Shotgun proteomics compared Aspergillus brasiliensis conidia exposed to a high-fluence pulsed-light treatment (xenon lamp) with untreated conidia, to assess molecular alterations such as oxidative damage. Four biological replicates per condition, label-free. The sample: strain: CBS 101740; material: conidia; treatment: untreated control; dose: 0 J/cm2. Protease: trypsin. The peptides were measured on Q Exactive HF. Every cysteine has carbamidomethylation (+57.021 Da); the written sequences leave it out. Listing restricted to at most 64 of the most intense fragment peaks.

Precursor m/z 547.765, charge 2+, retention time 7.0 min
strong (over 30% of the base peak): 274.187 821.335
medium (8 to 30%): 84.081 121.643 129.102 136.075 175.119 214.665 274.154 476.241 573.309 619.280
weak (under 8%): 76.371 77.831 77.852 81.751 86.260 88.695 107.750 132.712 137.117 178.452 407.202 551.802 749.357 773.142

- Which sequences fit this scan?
  YSRPDSDVR [98%]

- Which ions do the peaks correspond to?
  y(1) 175.119
y(2) 274.187
y(4) 476.241
b(3) 407.202
b(5) 619.280
b(7) 821.335
imm(Y) 136.075

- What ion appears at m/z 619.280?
  Ion b(5) is the peak at m/z 619.280: the first 5 residues (YSRPD), charge 1+.

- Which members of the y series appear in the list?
  y1, y2 and y4.